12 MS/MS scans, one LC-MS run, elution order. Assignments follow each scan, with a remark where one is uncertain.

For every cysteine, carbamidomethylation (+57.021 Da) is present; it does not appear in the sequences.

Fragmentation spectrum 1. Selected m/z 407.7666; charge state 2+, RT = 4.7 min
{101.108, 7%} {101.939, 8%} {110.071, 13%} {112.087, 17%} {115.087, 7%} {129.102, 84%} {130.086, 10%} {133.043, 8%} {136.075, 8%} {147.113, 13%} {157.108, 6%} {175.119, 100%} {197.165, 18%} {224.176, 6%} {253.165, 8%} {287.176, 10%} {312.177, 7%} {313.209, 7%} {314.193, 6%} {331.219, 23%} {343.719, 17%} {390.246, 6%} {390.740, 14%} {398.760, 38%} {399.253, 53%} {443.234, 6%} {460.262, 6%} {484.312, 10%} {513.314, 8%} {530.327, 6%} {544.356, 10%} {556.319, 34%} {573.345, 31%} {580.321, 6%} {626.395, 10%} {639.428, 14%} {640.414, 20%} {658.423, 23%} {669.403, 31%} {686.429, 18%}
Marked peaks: 147.113 y_1, 573.345 y_5, 287.176 y_5(2+), 686.429 y_6, 343.719 y_6(2+), 129.102 y_1-18, 130.086 y_1-17, 556.319 y_5-17, 669.403 y_6-17, 224.176 b_2-18, 101.108 a_1, 398.760 prec-18(2+), 399.253 prec-17(2+), 112.087 imm R-17
Hits:
1. KLRNGVK | 25%
2. KIAAQKR | 15%

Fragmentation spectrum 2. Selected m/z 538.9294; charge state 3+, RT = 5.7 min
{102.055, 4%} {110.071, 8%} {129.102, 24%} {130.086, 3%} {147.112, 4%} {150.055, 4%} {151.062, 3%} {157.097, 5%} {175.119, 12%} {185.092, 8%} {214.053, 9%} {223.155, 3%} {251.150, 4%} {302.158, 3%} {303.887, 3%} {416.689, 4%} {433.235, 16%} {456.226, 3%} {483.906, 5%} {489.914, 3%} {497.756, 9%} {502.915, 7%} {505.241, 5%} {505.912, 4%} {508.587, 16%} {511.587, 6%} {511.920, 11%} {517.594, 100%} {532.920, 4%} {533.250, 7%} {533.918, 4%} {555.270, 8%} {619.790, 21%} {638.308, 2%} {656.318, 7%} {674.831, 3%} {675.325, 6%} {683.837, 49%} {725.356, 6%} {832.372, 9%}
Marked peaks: 175.119 y_1, 832.372 y_7, 416.689 y_7(2+), 656.318 y_11(2+), 489.914 y_12(3+), 725.356 y_12-18(2+), 517.594 prec-64(3+), 532.920 prec-18(3+), 533.250 prec-17(3+), 110.071 imm H
Hits:
1. M[Oxidation]RSHRVPCGQNTR | 45%

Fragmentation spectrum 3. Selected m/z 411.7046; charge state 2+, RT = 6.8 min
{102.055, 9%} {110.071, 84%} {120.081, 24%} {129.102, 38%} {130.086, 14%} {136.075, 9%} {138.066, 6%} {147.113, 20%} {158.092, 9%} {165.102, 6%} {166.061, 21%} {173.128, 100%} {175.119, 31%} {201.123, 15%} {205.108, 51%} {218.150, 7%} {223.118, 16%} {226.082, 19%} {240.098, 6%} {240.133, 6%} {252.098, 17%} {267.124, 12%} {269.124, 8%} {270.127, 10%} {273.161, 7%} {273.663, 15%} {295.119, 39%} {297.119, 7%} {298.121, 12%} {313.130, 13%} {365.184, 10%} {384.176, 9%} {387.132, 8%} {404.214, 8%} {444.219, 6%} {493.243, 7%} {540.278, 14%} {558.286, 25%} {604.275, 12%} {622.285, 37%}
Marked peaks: 147.113 y_1, 404.214 y_3, 622.285 y_5, 201.123 b_2, 129.102 y_1-18, 130.086 y_1-17, 558.286 y_5-64, 604.275 y_5-18, 173.128 a_2, 102.055 imm E
Hits:
1. SLM[Oxidation]AQEK | 30%

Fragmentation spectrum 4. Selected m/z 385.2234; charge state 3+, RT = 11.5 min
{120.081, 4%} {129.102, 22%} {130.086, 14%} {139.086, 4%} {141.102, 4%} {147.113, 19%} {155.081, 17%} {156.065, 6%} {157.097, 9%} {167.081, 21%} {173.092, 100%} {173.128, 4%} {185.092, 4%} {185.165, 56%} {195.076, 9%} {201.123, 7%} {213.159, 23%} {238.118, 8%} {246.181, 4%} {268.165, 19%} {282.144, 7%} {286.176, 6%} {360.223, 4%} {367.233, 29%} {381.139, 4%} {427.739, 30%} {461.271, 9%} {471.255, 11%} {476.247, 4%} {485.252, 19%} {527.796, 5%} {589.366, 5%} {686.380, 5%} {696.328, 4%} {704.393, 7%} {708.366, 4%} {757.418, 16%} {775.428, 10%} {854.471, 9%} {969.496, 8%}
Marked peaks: nothing assigned
Hits: no reliable match

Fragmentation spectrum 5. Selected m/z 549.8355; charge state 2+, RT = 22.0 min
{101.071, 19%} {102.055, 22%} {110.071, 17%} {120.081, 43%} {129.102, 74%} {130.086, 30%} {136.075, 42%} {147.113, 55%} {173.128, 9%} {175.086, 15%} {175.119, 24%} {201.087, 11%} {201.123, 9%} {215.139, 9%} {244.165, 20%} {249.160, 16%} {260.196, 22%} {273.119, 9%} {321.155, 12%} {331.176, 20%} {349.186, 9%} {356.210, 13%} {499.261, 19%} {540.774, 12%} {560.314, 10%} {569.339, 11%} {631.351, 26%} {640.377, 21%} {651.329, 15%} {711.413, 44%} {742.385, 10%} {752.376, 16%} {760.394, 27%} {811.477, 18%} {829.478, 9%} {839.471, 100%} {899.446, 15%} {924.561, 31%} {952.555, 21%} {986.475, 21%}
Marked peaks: 147.113 y_1, 260.196 y_2, 829.478 y_8, 569.339 b_5, 640.377 b_6, 711.413 b_7, 356.210 b_7(2+), 839.471 b_8, 952.555 b_9, 129.102 y_1-18, 130.086 y_1-17, 811.477 a_8, 924.561 a_9, 101.071 imm Q, 102.055 imm E
Hits:
1. LRGLEAAQIK | 95%
Precursor mass error: +0.7 ppm
Bond coverage: 6 of 9

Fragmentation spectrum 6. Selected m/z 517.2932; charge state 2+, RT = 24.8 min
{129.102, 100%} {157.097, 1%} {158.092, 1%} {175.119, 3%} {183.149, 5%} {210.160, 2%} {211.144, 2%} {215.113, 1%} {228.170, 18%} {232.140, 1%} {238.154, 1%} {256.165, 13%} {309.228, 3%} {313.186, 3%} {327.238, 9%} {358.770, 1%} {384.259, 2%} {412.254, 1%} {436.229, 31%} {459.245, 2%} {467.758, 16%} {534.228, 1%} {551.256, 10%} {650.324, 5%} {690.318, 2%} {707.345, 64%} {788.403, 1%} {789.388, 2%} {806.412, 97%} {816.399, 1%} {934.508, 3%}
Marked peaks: 175.119 y_1, 806.412 y_7, 228.170 b_2, 158.092 y_1-17, 788.403 y_7-18, 789.388 y_7-17, 210.160 b_2-18, 211.144 b_2-17
Hits:
1. KVIPGSYNR | 40%

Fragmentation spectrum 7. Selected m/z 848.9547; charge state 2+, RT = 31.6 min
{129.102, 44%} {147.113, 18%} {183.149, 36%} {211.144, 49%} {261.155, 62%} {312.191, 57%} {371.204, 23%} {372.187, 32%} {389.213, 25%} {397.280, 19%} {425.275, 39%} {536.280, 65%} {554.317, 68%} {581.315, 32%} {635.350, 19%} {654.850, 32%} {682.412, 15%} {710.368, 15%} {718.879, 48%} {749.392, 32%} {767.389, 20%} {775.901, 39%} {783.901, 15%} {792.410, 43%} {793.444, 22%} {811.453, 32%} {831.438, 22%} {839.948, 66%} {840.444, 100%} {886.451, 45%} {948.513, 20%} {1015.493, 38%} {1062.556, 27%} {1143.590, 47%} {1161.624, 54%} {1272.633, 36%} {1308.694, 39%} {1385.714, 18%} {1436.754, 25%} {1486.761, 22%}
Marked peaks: nothing assigned
Hits: no peptide assigned

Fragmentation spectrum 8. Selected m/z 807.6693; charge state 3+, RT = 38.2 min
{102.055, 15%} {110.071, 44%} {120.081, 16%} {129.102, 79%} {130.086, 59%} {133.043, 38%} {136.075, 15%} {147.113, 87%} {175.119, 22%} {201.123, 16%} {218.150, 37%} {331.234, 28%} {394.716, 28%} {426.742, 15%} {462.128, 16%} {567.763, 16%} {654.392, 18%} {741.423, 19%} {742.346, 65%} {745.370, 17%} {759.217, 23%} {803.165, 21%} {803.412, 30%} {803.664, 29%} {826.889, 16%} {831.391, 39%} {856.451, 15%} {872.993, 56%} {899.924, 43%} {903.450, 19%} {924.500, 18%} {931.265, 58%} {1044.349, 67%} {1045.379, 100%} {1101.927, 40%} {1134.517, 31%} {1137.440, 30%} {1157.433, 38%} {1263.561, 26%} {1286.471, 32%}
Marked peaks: nothing assigned
Hits: not identified

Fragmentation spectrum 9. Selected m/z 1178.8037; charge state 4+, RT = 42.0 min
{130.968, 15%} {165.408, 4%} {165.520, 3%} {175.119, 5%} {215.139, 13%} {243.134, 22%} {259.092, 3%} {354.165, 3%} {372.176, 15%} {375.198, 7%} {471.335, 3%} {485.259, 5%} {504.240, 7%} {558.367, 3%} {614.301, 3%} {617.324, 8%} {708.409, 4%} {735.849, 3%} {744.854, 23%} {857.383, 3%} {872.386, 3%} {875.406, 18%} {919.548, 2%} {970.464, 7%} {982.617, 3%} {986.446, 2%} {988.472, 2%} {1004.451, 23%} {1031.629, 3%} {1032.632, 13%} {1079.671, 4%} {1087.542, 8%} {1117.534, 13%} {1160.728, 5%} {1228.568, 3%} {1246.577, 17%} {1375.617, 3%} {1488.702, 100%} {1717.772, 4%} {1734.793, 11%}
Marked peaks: nothing assigned
Hits: no peptide assigned

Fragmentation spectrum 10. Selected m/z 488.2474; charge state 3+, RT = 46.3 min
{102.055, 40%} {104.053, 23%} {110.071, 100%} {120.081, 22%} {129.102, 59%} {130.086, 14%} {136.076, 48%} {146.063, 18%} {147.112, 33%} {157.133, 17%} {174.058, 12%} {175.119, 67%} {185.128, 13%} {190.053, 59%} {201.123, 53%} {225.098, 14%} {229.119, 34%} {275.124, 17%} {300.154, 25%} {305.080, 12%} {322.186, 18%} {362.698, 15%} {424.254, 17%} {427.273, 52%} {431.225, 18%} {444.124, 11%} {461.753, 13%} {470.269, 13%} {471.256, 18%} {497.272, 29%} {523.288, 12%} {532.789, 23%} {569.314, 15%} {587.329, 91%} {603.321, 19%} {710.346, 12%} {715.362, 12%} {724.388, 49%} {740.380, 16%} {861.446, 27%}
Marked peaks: nothing assigned
Hits: no confident match

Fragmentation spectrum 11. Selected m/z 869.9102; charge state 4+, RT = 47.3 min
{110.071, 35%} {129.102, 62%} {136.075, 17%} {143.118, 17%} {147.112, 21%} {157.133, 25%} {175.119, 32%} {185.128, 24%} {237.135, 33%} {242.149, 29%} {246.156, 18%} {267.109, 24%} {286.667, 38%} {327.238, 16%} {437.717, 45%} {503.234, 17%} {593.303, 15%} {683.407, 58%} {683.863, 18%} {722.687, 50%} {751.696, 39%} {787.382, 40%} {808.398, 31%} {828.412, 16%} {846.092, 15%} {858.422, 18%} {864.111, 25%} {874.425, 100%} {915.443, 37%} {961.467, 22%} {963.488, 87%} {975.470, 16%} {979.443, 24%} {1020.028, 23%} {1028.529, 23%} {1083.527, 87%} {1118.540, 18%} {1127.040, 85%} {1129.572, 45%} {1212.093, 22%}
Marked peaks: nothing assigned
Hits: none found

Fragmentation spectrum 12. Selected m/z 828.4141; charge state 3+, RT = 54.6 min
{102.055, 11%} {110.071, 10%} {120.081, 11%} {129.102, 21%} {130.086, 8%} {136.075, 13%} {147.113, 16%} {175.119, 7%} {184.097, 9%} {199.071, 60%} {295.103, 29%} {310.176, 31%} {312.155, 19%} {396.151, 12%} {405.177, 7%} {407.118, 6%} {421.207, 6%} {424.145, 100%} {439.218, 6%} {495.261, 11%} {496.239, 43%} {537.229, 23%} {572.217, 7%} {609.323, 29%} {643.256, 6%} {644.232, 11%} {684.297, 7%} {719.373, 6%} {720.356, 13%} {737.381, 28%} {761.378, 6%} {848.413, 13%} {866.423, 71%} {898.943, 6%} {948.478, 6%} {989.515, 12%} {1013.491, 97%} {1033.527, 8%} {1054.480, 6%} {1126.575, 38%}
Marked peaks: nothing assigned
Hits: unidentified

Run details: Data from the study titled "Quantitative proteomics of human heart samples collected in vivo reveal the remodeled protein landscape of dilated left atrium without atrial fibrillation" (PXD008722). The sample analysed here came from Homo sapiens. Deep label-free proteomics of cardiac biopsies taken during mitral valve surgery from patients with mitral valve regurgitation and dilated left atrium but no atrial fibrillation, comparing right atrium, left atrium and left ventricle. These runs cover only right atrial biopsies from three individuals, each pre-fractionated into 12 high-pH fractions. Digestion enzyme: trypsin. Data were collected with HCD fragmentation on Q Exactive.